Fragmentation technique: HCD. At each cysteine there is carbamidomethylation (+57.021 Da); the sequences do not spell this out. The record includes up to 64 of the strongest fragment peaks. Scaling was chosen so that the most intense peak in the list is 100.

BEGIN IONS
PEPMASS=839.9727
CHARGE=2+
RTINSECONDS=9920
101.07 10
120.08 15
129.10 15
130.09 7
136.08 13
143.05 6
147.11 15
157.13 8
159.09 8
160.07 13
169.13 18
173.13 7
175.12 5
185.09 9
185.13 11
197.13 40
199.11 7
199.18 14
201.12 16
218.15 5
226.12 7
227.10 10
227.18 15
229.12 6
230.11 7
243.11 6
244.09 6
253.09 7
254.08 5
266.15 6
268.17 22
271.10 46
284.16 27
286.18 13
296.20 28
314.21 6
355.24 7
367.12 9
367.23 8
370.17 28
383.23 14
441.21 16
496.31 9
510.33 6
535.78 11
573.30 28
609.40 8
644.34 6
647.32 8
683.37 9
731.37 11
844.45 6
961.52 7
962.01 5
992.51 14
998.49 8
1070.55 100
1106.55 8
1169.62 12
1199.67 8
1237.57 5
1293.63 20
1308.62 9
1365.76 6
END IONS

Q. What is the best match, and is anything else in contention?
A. LLSPVVPQ(deam)ISAPQSNK
P(correct): 99%

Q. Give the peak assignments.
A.
ion	m/z
y1	147.11
y5	573.30
y6	644.34
y7	731.37
y8	844.45
y10	1070.55
y10++	535.78
y11	1169.62
y13++	683.37
b2	227.18
b3	314.21
b5	510.33
b6	609.40
y1-H2O	129.10
y1-NH3	130.09
b3-H2O	296.20
a2	199.18
internal SPV-H2O	266.15
internal SPV	284.16
internal SPVV	383.23
Imm-Q	101.07

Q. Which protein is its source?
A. Nuclear pore complex protein Nup93 (NUP93, Q8N1F7), residues 645 to 660.